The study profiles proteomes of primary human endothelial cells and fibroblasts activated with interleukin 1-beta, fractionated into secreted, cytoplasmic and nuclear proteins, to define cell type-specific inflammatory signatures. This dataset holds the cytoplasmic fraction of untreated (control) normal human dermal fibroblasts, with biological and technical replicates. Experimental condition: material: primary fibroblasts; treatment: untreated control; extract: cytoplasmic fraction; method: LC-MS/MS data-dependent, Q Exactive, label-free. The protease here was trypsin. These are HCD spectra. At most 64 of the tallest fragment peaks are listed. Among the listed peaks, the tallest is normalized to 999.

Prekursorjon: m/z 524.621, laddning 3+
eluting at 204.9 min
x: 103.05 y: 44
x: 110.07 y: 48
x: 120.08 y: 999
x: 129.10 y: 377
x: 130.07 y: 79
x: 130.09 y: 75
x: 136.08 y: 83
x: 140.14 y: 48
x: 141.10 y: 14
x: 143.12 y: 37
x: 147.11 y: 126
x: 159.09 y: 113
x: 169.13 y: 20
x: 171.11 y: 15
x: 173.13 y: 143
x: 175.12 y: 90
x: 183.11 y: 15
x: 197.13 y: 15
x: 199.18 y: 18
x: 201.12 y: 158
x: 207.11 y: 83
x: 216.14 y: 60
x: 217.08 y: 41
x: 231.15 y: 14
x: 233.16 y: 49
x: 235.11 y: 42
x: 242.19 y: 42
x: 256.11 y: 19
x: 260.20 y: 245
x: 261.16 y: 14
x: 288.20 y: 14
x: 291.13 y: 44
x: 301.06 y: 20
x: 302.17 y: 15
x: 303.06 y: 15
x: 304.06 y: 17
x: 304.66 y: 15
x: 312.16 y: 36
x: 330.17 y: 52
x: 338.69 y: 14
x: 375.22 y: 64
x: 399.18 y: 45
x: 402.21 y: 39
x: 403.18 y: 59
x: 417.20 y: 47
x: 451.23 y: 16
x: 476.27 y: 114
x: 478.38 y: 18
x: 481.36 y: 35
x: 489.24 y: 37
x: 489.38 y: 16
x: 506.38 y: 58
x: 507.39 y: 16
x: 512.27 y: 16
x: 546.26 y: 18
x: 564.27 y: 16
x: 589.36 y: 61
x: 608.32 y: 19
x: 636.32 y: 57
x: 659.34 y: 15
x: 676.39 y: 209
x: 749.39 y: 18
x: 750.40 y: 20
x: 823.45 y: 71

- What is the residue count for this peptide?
  Residues: 13.

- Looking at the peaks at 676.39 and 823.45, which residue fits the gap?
  The gap amounts to 147.06; the matching residue is phenylalanine (F) at residue mass 147.07.

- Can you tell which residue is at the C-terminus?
  Lysine, K.

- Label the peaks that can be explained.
  147.11 [y1 +K], 260.20 [y2 +L], 375.22 [y3 +D], 476.27 [y4 +T], 589.36 [y5 +L], 676.39 [y6 +S], 338.69 [y6++], 823.45 [y7 +F], 216.14 [b2 +SK], 402.21 [b3 +W], 489.24 [b4 +S], 636.32 [b5 +F], 749.39 [b6 +L], 129.10 [y1-H2O], 130.09 [y1-NH3], 242.19 [y2-H2O], 608.32 [a5], 173.13 [internal-SL-CO], 183.11 [internal-SL-H2O], 201.12 [internal-SL], 207.11 [internal-SF-CO], 217.08 [internal-TD], 233.16 [internal-FL-CO], 235.11 [internal-SF], 261.16 [internal-FL], 302.17 [internal-SLT], 312.16 [internal-LTD-H2O], 330.17 [internal-LTD], 417.20 [internal-SLTD], 120.08 [imm F], 159.09 [imm W]

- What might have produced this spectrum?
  {"SKWSFLFSLTDLK": 0.99}

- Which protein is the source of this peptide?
  TBC1 domain family member 15 (TBC1D15, Q8TC07), residues 124 to 136.

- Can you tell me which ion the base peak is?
  The signal at m/z 120.08 corresponds to imm F, namely the immonium ion of phenylalanine.

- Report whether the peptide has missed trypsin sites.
  1 (after K2).